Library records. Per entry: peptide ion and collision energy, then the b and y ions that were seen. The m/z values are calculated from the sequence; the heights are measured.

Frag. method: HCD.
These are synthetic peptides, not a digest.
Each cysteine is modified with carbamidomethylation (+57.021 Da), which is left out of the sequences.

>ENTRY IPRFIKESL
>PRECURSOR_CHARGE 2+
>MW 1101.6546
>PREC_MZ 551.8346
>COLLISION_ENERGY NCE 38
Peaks
(132.102 100) "y1"
(755.493 90) "b6"
(989.578 63) "y8"
(219.134 62) "y2"
(442.771 59) "b7^2"
(514.314 51) "b4"
(627.398 45) "b5"
(486.287 42) "b8^2"
(495.293 41) "y8^2"
(884.535 26) "b7"
(367.245 24) "b3"
(971.567 17) "b8"
(476.271 16) "y4"
(736.424 6) "y6"
(368.716 5) "y6^2"
(378.250 4) "b6^2"
END

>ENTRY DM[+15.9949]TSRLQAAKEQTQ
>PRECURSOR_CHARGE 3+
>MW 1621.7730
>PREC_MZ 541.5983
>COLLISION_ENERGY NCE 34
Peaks
(680.863 100) "y12^2"
(147.076 62) "y1"
(630.339 44) "y11^2"
(263.070 40) "b2"
(248.124 37) "y2"
(775.394 17) "y7"
(633.320 16) "y5"
(704.357 15) "y6"
(990.467 8) "b9"
(304.129 7) "b5^2"
(607.250 7) "b5"
(586.823 6) "y10^2"
(424.700 5) "b7^2"
(720.334 5) "b6"
(364.117 4) "b3"
(376.183 4) "y3"
(460.219 4) "b8^2"
(688.335 4) "b12^2"
(848.393 4) "b7"
(452.230 3) "y8^2"
(624.306 3) "b11^2"
(919.430 3) "b8"
(360.671 2) "b6^2"
(738.859 1) "b13^2"
(903.453 1) "y8"
(1016.537 1) "y9"
END

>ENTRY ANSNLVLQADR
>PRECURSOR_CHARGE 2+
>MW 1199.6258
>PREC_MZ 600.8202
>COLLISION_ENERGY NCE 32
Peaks
(602.326 100) "y5"
(701.394 83) "y6"
(489.242 31) "y4"
(1015.553 28) "y9"
(814.478 27) "y7"
(186.087 26) "b2"
(175.119 19) "y1"
(361.183 17) "y3"
(928.521 17) "y8"
(500.246 12) "b5"
(273.119 8) "b3"
(290.146 6) "y2"
(387.162 6) "b4"
(599.315 3) "b6"
(712.399 2) "b7"
(911.495 2) "b9"
(351.201 1) "y6^2"
END

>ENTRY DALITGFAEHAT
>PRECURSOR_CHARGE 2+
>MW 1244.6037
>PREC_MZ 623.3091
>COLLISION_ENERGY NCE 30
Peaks
(300.155 100) "b3"
(833.379 78) "y8"
(187.071 42) "b2"
(732.331 32) "y7"
(946.463 28) "y9"
(328.162 23) "y3"
(528.241 11) "y5"
(413.239 10) "b4"
(457.204 8) "y4"
(675.310 6) "y6"
(120.066 3) "y1"
(1059.547 3) "y10"
(417.193 2) "y8^2"
END

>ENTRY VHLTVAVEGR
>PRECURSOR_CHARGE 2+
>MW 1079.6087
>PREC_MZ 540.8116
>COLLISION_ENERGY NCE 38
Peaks
(237.135 100) "b2"
(844.489 58) "y8"
(731.405 52) "y7"
(232.140 25) "y2"
(350.219 24) "b3"
(531.289 14) "y5"
(630.357 14) "y6"
(491.277 10) "y9^2"
(175.119 8) "y1"
(460.251 4) "y4"
(361.183 3) "y3"
(451.266 2) "b4"
END